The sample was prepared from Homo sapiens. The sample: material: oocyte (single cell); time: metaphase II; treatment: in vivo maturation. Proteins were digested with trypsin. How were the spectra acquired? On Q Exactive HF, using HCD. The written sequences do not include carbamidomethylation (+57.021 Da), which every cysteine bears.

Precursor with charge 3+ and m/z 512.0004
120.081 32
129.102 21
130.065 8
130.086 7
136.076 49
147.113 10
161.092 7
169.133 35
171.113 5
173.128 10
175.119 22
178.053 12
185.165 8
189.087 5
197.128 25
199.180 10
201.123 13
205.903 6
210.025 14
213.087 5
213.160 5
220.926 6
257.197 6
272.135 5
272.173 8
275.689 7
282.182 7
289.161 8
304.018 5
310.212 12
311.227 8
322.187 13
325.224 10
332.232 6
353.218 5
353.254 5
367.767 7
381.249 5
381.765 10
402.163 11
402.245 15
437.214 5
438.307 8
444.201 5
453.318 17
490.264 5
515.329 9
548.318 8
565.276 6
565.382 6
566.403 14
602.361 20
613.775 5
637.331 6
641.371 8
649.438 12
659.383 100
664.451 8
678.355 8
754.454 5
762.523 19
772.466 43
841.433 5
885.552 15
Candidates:
  KKPVPVLLGSLLNR: 0.99
PTMs: none
Monoisotopic mass: 1532.9766 Da
Matched intensity: 59%
Cleavages seen: 11 of 13
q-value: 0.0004
Species: Homo sapiens
Order not fixed by the main ion series: P3-V4
Peak labels: {"129.102": "b2^2", "169.133": "PV-28 internal", "171.113": "LG internal", "173.128": "SL-28 internal", "175.119": "y1", "185.165": "VL-28 internal", "197.128": "PV internal", "201.123": "SL internal", "213.160": "VL internal", "257.197": "b2", "272.135": "y2-17", "275.689": "b5^2", "289.161": "y2", "310.212": "PVL internal", "325.224": "b6^2", "381.765": "b7^2", "402.245": "y3", "438.307": "b8^2", "453.318": "b4", "515.329": "y4", "602.361": "y5", "641.371": "y6-18", "649.438": "b6", "659.383": "y6", "754.454": "y7-18", "762.523": "b7", "772.466": "y7", "885.552": "y8"}